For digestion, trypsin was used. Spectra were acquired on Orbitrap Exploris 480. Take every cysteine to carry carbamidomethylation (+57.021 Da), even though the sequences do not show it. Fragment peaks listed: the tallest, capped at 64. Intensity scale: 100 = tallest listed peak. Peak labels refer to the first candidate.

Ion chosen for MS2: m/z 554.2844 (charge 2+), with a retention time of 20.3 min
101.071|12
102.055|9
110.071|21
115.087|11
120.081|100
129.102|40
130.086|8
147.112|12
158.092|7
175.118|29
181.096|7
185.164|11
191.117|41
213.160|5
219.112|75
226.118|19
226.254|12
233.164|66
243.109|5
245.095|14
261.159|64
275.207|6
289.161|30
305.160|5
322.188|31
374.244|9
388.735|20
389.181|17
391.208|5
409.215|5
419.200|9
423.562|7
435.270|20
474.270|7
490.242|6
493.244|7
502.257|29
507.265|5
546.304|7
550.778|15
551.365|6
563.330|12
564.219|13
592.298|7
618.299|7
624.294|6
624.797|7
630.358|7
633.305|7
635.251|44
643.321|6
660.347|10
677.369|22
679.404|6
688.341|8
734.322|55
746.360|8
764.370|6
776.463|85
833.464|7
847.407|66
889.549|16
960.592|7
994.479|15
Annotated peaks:
y1: 175.12
y2: 289.16
y4: 564.22
y5: 635.25
y6: 734.32
y7: 847.41
y8: 994.48
b2: 261.16
b3: 374.24
y1-NH3: 158.09
a2: 233.16
int. IV-CO: 185.16
int. IV: 213.16
F immonium: 120.08
Putative IDs:
* IFIVACDNR [0.99]
Molecular formula: C48H78N14O14S | Calculated mass: 1106.5543 Da | Mass error: -0.0 ppm | Share of listed intensity explained: 41% | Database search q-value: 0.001 | Measured neutral mass: 1106.554 Da